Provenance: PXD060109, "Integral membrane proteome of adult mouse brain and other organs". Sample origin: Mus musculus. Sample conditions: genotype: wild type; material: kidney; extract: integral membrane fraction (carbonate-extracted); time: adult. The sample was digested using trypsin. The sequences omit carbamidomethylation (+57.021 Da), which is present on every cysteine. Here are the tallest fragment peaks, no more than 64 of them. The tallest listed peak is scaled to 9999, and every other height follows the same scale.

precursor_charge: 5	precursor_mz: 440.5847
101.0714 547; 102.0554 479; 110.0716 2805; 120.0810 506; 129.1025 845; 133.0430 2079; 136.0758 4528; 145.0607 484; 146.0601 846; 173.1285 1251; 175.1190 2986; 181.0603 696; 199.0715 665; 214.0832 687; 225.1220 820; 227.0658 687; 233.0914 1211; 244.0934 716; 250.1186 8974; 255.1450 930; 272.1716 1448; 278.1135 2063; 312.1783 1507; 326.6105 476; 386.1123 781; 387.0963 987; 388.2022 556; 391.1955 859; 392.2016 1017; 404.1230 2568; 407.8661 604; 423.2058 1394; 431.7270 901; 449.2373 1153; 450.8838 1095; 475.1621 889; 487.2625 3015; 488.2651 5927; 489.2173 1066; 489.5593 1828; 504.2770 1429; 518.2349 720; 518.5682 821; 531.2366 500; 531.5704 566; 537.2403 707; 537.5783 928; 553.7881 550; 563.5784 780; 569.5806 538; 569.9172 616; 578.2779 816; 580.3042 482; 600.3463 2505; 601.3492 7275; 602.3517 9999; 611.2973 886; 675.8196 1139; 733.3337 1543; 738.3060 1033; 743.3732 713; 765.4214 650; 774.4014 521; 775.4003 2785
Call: QDCADGSDEDRVLCEHHR
Probability: 0.99
Modified residues: only the fixed ones; Share of listed intensity explained: 30%; Protein: Low-density lipoprotein receptor-related protein 2 (Lrp2, A2ARV4); Observed mass: 2197.887 Da; Order not shown by the fragments: Q1-D2, R11-L13
Fragment matches: 175.12 -> y1+; 312.18 -> y2+; 449.24 -> y3+; 225.12 -> y3++; 578.28 -> y4+; 738.31 -> y5+; 553.79 -> y8++; 611.30 -> y9++; 407.87 -> y9+++; 675.82 -> y10++; 450.88 -> y10+++; 733.33 -> y11++; 489.22 -> y11+++; 518.23 -> y12+++; 537.24 -> y13+++; 244.09 -> b2+; 404.12 -> b3+; 475.16 -> b4+; 227.07 -> b2-NH3+; 386.11 -> b3-H2O+; 387.10 -> b3-NH3+; 101.07 -> a1+; 102.06 -> imm(E); 110.07 -> imm(H); 133.04 -> imm(C(cam)); 518.57 -> y12+++ 13C; 537.58 -> y13+++ 13C